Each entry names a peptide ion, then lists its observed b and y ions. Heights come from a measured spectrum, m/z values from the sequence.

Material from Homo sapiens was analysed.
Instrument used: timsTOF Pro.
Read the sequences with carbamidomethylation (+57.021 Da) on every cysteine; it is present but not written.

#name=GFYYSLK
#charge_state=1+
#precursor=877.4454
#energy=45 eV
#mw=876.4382
(731.340 m/z, 100.00) b6
(673.356 m/z, 78.03) y5
(510.292 m/z, 70.75) y4
(347.229 m/z, 56.93) y3
(618.256 m/z, 53.66) b5
(531.224 m/z, 49.58) b4
(368.160 m/z, 48.78) b3

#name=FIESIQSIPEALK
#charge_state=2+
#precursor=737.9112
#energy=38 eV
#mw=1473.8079
(557.329 m/z, 100.00) y5
(261.160 m/z, 77.05) b2
(390.202 m/z, 68.31) b3
(460.277 m/z, 67.82) y4
(331.234 m/z, 43.41) y3
(1085.620 m/z, 39.01) y10
(805.409 m/z, 35.62) b7
(590.318 m/z, 29.27) b5
(1214.663 m/z, 28.30) y11
(757.445 m/z, 24.39) y7
(718.377 m/z, 19.51) b6
(998.588 m/z, 16.10) y9
(885.504 m/z, 9.27) y8

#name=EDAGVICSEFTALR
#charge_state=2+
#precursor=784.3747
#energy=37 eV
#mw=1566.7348
(983.461 m/z, 100.00) y8
(823.431 m/z, 73.78) y7
(316.114 m/z, 58.84) b3
(1195.614 m/z, 51.86) y10
(736.399 m/z, 51.32) y6
(1252.635 m/z, 42.77) y11
(745.319 m/z, 41.70) b7
(472.204 m/z, 39.58) b5
(585.288 m/z, 36.35) b6
(245.077 m/z, 30.49) b2
(607.356 m/z, 28.34) y5
(1323.673 m/z, 23.00) y12
(1096.546 m/z, 12.30) y9

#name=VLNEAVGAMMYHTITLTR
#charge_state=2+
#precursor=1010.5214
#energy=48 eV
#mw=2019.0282
(490.298 m/z, 100.00) y4
(704.430 m/z, 73.34) y6
(626.351 m/z, 72.66) b6
(603.382 m/z, 58.01) y5
(1394.692 m/z, 58.01) y12
(276.167 m/z, 52.00) y2
(527.282 m/z, 45.34) b5
(885.450 m/z, 45.34) b9
(1135.593 m/z, 45.34) y9
(1493.760 m/z, 36.01) y13
(1266.633 m/z, 34.01) y10
(841.489 m/z, 26.66) y7
(754.409 m/z, 23.33) b8
(456.245 m/z, 22.00) b4

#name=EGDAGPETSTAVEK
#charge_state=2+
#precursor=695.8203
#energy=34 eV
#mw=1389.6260
(1018.505 m/z, 100.00) y10
(375.224 m/z, 46.12) y3
(373.135 m/z, 42.92) b4
(1089.542 m/z, 41.09) y11
(634.341 m/z, 37.45) y6
(735.388 m/z, 32.89) y7
(864.431 m/z, 28.76) y8
(961.484 m/z, 18.26) y9
(1016.417 m/z, 13.70) b11

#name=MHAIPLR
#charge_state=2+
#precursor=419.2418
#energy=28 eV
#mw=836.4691
(569.377 m/z, 100.00) y5
(385.256 m/z, 36.43) y3
(706.436 m/z, 17.35) y6
(498.340 m/z, 15.01) y4
(340.144 m/z, 13.73) b3
(269.107 m/z, 13.16) b2
(288.203 m/z, 12.23) y2
(453.228 m/z, 10.71) b4

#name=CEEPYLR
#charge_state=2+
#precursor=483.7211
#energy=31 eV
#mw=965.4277
(548.319 m/z, 100.00) y4
(677.362 m/z, 48.22) y5
(290.081 m/z, 32.62) b2
(806.404 m/z, 24.51) y6
(419.123 m/z, 20.15) b3
(451.266 m/z, 18.77) y3
(288.203 m/z, 6.13) y2

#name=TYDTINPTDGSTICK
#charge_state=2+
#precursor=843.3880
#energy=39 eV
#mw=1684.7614
(481.193 m/z, 100.00) b4
(708.320 m/z, 93.31) b6
(380.145 m/z, 58.50) b3
(978.456 m/z, 54.83) y9
(1205.583 m/z, 54.05) y11
(307.143 m/z, 51.86) y2
(521.275 m/z, 50.39) y4
(420.228 m/z, 40.75) y3
(1092.499 m/z, 39.26) y10
(881.403 m/z, 38.53) y8
(665.329 m/z, 35.55) y6
(780.356 m/z, 31.86) y7
(1421.658 m/z, 29.64) y13
(594.277 m/z, 24.44) b5